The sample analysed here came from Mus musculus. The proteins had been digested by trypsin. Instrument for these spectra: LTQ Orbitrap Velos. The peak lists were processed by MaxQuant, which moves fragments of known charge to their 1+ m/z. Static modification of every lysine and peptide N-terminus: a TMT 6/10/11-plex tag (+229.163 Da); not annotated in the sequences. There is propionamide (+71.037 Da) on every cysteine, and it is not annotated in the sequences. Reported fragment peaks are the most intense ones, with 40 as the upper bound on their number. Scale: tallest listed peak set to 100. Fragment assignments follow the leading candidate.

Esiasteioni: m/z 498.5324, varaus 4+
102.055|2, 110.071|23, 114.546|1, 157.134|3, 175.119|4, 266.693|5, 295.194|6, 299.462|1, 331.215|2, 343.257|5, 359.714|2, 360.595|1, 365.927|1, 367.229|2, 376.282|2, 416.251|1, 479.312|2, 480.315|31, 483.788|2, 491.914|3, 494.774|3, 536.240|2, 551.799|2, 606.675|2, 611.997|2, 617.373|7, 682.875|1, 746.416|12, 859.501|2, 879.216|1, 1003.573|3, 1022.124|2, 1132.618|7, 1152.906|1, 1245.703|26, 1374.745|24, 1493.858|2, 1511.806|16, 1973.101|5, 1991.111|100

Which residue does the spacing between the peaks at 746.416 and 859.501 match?
The residue mass of leucine or isoleucine (L/I) is 113.084, which matches the gap of 113.085.

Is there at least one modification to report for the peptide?
No modifications to list.

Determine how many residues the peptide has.
The peptide is 12 residues long.

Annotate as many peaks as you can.
* 175.12 = y1
* 266.69 = y2++
* 331.22 = y3++
* 1003.57 = y6
* 1132.62 = y7
* 1245.70 = y8
* 1374.75 = y9
* 1511.81 = y10
* 343.26 = b1
* 480.32 = b2
* 617.37 = b3
* 746.42 = b4
* 859.50 = b5
* 494.77 = b6++
* 551.80 = b7++
* 1991.11 = precursor
* 102.06 = imm E
* 110.07 = imm H

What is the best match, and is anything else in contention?
LHHELENVEEKR 99%